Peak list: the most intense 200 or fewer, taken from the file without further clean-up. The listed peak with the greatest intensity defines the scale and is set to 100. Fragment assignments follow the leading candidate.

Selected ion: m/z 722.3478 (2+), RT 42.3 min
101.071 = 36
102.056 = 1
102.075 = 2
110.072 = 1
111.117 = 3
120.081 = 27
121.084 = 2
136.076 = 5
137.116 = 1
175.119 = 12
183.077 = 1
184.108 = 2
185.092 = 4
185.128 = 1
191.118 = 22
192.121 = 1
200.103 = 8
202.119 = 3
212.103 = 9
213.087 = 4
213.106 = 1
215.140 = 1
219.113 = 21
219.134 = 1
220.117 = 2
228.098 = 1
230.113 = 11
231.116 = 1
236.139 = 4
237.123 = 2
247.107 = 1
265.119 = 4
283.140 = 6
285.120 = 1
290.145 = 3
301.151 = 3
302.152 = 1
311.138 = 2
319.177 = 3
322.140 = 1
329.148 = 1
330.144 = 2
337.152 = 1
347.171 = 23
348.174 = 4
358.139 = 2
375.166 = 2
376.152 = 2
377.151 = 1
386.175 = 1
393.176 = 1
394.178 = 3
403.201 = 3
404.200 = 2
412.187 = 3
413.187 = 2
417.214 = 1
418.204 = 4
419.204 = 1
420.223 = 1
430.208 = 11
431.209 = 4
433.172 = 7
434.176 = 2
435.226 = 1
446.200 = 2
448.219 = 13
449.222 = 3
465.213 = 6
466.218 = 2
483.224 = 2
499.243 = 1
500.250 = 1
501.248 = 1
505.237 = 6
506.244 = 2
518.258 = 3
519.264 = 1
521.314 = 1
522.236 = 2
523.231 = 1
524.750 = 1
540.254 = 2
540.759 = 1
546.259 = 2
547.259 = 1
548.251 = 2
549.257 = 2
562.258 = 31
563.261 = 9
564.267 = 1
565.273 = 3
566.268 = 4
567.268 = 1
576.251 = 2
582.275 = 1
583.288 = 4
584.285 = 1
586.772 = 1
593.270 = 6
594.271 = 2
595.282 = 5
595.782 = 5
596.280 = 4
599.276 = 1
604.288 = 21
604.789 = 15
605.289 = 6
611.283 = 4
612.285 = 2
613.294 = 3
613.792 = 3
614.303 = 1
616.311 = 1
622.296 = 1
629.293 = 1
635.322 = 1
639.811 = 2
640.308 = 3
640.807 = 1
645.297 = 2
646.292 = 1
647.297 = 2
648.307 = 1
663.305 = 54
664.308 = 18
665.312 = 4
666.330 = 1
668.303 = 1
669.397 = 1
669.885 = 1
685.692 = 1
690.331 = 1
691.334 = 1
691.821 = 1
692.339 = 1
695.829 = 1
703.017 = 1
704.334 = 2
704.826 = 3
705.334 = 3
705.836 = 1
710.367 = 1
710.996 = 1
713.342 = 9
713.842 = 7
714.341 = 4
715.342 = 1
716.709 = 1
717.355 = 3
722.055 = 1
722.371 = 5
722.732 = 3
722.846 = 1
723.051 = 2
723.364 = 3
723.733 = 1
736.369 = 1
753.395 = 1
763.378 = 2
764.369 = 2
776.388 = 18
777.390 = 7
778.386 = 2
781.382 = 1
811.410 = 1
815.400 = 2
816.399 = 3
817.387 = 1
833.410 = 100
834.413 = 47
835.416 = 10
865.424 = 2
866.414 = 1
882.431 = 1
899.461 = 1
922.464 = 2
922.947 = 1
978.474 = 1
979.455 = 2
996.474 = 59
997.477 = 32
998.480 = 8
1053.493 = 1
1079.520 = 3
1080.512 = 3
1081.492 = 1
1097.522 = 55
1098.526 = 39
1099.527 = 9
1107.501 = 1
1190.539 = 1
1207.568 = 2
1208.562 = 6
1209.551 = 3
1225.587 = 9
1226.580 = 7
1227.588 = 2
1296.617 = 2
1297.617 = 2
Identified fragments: 101.071 [imm Q]; 102.075 [imm Q 13C]; 120.081 [imm F]; 121.084 [imm F 13C]; 136.076 [imm Y]; 175.119 [y1]; 191.118 [a2]; 192.121 [a2 13C]; 200.103 [internal AQ]; 202.119 [internal QT-28]; 212.103 [internal QT-18]; 213.106 [internal QT-18 13C]; 215.140 [internal LT]; 219.113 [b2]; 220.117 [b2 13C]; 230.113 [internal QT]; 231.116 [internal QT 13C]; 237.123 [internal TY-28]; 247.107 [internal TY-18]; 265.119 [internal TY]; 283.140 [internal AQT-18]; 290.145 [y2]; 301.151 [internal AQT]; 302.152 [internal AQT 13C]; 319.177 [a3]; 322.140 [internal TYG]; 330.144 [b3-17]; 347.171 [b3]; 348.174 [b3 13C]; 375.166 [internal QTY-18]; 393.176 [internal QTY]; 418.204 [y3]; 419.204 [y3 13C]; 420.223 [a4]; 430.208 [b4-18]; 431.209 [b4-18 13C]; 435.226 [internal TYGL]; 448.219 [b4]; 449.222 [b4 13C]; 505.237 [y4]; 506.244 [y4 13C]; 540.254 [y10-18^2+]; 540.759 [y10-18^2+ 13C]; 562.258 [y5]; 563.261 [y5 13C]; 564.267 [y5 13C2]; 583.288 [a5]; 593.270 [b5-18]; 594.271 [b5-18 13C]; 604.288 [y11-18^2+]; 604.789 [y11-18^2+ 13C]; 605.289 [y11-18^2+ 13C2]; 611.283 [b5]; 612.285 [b5 13C]; 613.294 [y11^2+]; 613.792 [y11^2+ 13C]; 639.811 [y12-18^2+]; 640.308 [a6]; 645.297 [y6-18]; 663.305 [y6]; 664.308 [y6 13C]; 665.312 [y6 13C2]; 668.303 [b6]; 713.342 [parent-18^2+]; 713.842 [parent-18^2+ 13C]; 714.341 [parent-18^2+ 13C2]; 753.395 [a7]; 763.378 [b7-18]; 776.388 [y7]; 777.390 [y7 13C]; 778.386 [y7 13C2]; 781.382 [b7]; 815.400 [y8-18]; 833.410 [y8]; 834.413 [y8 13C]; 835.416 [y8 13C2]; 882.431 [b8]; 979.455 [y9-17]; 996.474 [y9]; 997.477 [y9 13C]; 998.480 [y9 13C2]; 1079.520 [y10-18]; 1097.522 [y10]; 1098.526 [y10 13C]; 1099.527 [y10 13C2]; 1207.568 [y11-18]; 1208.562 [y11-17]; 1225.587 [y11]; 1226.580 [y11 13C]; 1227.588 [y11 13C2]; 1296.617 [y12]; 1297.617 [y12 13C]
Sequence: FAQTYGLTGSQDR, secure
Mods: none
Elemental formula: C62H94N18O22
Precursor error: +1.4 ppm
Intensity explained: 84%
Protein: Ubiquitin-like modifier-activating enzyme 1 (UBA1, P22314)
Position in protein: 772-784
Protein's organism: Homo sapiens
Order taken from the database: none

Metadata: Species: Homo sapiens. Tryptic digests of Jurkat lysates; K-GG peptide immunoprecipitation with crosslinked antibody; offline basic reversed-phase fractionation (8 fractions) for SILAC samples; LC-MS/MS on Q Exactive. Conditions of this sample: strain: Jurkat; extract: K-GG peptide immunoprecipitation; method: SILAC triple labelling (light/medium/heavy), basic reversed-phase fractionation; fraction: basic reversed-phase fraction 5. The data were collected using HCD fragmentation.